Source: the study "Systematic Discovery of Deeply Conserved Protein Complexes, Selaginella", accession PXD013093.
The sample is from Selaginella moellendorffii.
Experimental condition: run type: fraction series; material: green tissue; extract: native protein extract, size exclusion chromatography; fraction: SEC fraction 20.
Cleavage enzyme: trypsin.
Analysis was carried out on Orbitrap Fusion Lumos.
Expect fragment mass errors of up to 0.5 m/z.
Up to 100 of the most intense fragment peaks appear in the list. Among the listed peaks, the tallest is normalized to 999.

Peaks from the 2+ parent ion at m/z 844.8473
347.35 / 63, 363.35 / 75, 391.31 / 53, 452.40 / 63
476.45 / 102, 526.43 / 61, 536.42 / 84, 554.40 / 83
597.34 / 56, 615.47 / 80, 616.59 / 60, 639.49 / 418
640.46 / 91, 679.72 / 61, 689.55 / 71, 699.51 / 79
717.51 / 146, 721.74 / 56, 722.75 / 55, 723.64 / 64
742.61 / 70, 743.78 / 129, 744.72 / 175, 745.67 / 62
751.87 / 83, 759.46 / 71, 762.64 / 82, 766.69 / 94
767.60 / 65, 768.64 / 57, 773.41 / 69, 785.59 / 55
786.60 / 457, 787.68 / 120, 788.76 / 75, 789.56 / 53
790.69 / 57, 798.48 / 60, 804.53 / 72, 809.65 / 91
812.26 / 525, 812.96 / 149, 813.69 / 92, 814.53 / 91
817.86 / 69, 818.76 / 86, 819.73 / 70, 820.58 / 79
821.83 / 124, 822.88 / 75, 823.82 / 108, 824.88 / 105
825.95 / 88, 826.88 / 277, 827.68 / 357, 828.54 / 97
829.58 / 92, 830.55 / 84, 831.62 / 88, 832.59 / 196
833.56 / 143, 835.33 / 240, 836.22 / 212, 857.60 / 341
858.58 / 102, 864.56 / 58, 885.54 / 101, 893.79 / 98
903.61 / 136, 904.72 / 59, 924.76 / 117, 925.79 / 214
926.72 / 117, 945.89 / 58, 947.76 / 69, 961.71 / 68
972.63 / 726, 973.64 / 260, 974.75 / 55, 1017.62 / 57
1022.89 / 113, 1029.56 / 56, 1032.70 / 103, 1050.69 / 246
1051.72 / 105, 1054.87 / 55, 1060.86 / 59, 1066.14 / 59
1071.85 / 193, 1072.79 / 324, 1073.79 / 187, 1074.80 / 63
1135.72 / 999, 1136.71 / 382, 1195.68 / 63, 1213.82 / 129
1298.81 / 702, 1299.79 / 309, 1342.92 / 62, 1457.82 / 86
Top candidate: GEGFYYDAFYEDGR (confident, 99%)
Modifications: none; Formula: C78H97N17O26; Calculated mass: 1687.6791 Da; Precursor error: +0.6 ppm; Explained intensity: 50%; Cleavages seen: 10 of 13; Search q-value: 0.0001; Order not shown by the fragments: G1-G3, G13-R14
Annotation: y9 1135.72, y8 972.63, y10 1298.81, y6 786.60, y5 639.49, y9 13C 1136.71, y7 857.60, y10 13C 1299.79, y8 13C 973.64, b9 1050.69, b7 832.59, b6 717.51, b8 903.61, b10 1213.82, y6 13C 787.68, b9 13C 1051.72, b9-H2O 1032.70, y4 476.45, y7 13C 858.58, b8-H2O 885.54, y5 13C 640.46, b12 1457.82, b5-H2O 536.42, b5 554.40, b6-H2O 699.51, a4 363.35, a7 804.53, a6 689.55, y11²⁺ 723.64, b10-H2O 1195.68, y3 347.35, a5 526.43, b8 13C 904.72, b4 391.31